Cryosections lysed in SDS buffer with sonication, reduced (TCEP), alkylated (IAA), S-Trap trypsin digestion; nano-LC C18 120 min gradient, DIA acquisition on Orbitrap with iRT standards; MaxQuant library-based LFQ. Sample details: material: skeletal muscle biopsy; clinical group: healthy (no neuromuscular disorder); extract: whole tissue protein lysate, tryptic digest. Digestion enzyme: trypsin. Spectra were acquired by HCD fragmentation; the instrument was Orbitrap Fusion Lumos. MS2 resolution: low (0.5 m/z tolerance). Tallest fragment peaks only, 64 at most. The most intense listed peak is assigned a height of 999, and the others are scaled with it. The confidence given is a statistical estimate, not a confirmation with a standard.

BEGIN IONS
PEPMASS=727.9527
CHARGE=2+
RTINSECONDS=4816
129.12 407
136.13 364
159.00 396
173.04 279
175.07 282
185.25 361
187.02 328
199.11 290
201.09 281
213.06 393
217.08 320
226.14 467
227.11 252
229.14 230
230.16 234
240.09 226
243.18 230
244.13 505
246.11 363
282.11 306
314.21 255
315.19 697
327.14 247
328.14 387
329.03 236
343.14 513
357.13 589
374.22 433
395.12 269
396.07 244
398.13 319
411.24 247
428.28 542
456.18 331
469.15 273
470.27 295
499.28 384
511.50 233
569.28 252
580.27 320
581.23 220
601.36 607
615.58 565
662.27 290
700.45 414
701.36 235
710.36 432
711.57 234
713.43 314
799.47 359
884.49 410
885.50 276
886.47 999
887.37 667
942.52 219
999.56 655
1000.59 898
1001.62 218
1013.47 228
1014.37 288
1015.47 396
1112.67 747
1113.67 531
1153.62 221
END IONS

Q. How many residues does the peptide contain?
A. The peptide is 16 residues long.

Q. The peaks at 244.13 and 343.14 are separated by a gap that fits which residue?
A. The gap comes to 99.01. The residue that fits is valine (V), residue mass 99.07.

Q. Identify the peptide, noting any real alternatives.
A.
  VSGVILSVVGGLAVGK (0.99)

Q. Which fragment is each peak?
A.
886.47 → y10
1112.67 → y12
315.19 → a4
887.37 → y10 isotope
999.56 → y11
601.36 → y7
428.28 → a5
1113.67 → y12 isotope
343.14 → b4
244.13 → b3
226.14 → b3-H2O
374.22 → y4
700.45 → y8
129.12 → y1-H2O
159.00 → a2
799.47 → y9
456.18 → b5
187.02 → b2
470.27 → y5-NH3
569.28 → b6
701.36 → y8 isotope